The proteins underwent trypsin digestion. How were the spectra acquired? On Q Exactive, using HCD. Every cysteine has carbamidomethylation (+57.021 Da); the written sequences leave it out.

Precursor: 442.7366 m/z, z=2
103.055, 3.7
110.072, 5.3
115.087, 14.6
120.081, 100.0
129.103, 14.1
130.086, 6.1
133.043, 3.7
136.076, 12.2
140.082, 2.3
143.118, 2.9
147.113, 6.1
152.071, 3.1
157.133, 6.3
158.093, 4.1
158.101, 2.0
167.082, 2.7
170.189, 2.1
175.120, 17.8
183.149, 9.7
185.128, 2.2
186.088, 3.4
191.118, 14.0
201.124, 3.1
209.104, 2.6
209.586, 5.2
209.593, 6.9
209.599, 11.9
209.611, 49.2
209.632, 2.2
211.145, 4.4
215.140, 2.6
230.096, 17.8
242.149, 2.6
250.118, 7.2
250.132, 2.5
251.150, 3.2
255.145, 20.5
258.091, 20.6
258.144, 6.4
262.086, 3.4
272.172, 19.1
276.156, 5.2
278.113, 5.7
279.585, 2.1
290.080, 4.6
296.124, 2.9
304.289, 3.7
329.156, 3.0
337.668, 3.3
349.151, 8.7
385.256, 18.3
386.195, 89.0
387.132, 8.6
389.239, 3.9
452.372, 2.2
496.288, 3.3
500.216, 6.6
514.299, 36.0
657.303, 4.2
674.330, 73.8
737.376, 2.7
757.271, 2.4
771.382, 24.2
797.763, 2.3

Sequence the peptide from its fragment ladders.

The 2+ precursor ion, m/z 442.7366, has neutral mass 883.459 Da.

The y ladder begins at 19.018 (water plus a proton) and is read from the C-terminus:
y1 175.120: +156.102 = R
y2 272.172: +97.052 = P
y3 385.256: +113.084 = L/I
y4 514.299: +129.043 = E
y5 674.330: +160.031 = C(+57.02)
y6 771.382: +97.052 = P
Last y ion to MH+: 113.08 = L/I

Series: b; read from: N-terminus; start: a proton (1.007):
b2 211.145: +210.138 = possibly L/I + P (order not shown)
b4 500.216: +289.071 = possibly C(+57.02) + E (order not shown)
Gap between the last b ion and the whole peptide (MH+, less water): 366.24 = an unread stretch

IPCELPR is the matched peptide, and its calculated mass is 883.459 Da. Telling L from I takes more than these masses.

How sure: very strong, 99%
Peak identities: 386.195 [y6++], 674.330 [y5+], 514.299 [y4+], 771.382 [y6+], 258.091 [PC internal], 255.145 [y2-NH3+], 272.172 [y2+], 385.256 [y3+], 230.096 [PC-CO internal], 175.120 [y1+], 183.149 [a2+], 387.132 [PCE internal], 500.216 [b4+], 290.080 [CE internal], 211.145 [b2+], 657.303 [y5-NH3+], 158.093 [y1-NH3+], 133.043 [Imm-C(cam)], 262.086 [CE-CO internal], 496.288 [y4-H2O+], 337.668 [y5++], 329.156 [y5-NH3++]